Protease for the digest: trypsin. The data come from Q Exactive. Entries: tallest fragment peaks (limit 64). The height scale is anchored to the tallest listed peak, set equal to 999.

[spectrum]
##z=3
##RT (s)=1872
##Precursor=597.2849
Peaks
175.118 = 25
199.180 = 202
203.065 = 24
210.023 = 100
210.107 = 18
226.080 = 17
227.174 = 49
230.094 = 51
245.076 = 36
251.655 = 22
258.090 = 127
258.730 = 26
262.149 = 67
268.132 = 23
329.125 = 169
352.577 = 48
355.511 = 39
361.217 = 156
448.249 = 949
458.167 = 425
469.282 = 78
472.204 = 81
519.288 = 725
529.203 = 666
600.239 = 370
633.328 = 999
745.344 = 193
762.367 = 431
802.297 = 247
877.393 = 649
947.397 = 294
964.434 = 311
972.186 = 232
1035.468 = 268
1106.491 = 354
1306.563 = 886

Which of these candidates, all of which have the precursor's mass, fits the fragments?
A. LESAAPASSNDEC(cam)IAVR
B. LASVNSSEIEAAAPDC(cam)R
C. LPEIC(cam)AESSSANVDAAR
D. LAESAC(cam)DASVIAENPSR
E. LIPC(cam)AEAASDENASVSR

LIPC(cam)AEAASDENASVSR, option E. Ion types: b and y; matched: 1 for A, 1 for B, 2 for C, 2 for D and 13 for E.

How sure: near certain
Identified fragments:
* 175.118 = y1
* 199.180 = a2
* 203.065 = int(SD)
* 227.174 = b2
* 230.094 = int(PC(cam)-CO)
* 245.076 = int(DE)
* 258.090 = int(PC(cam))
* 262.149 = y2
* 329.125 = int(PC(cam)A)
* 361.217 = y3
* 448.249 = y4
* 458.167 = int(PC(cam)AE)
* 519.288 = y5
* 529.203 = int(PC(cam)AEA)
* 600.239 = int(PC(cam)AEAA)
* 633.328 = y6
* 745.344 = y7-NH3
* 762.367 = y7
* 877.393 = y8
* 947.397 = y9-NH3
* 964.434 = y9
* 1035.468 = y10
* 1106.491 = y11
* 1306.563 = y13